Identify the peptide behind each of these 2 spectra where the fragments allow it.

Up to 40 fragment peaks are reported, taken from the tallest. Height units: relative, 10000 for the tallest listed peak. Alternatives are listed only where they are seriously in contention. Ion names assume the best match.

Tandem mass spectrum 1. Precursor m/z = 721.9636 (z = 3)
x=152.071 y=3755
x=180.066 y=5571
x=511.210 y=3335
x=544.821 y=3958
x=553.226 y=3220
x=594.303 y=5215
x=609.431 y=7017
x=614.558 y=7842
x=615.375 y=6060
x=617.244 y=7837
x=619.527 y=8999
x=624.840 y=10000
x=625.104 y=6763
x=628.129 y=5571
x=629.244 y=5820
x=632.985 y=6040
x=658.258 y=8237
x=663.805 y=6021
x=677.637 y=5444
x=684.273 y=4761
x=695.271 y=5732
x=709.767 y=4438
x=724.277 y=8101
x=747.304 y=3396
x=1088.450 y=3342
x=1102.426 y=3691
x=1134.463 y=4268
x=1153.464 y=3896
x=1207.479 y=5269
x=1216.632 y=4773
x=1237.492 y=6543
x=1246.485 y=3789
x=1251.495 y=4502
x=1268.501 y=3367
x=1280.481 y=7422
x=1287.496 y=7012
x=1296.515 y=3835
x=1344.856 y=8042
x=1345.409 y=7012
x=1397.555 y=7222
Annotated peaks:
b10 1102.426
Likeliest peptide: M[+15.9949]DVVGTGQC[+58.0055]HNIPC[+58.0055]EEGDK, 0.55 or something else, 0.45

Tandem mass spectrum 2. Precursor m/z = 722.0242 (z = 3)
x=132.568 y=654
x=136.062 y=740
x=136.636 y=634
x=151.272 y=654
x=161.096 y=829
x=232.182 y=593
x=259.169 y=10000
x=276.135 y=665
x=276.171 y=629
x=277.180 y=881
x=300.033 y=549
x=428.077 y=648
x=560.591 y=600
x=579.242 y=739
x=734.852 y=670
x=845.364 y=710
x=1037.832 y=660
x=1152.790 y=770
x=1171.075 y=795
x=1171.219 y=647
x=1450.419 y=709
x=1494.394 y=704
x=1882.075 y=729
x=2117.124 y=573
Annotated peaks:
y4^2+ 259.169
b2 276.135
Likeliest peptide: FQVHQM(ox)LNEM(ox)DELKELK, 0.55 or something else, 0.45

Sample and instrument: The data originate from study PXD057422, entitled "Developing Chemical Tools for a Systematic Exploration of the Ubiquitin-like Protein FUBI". organism=Homo sapiens. Recorded for this sample: strain: HEK293T; material: cell lysate pulldown; extract: neutravidin affinity pulldown. enzyme=trypsin. The data come from Orbitrap Exploris 480. Fragments with a clear isotope pattern were recalculated as singly charged ions.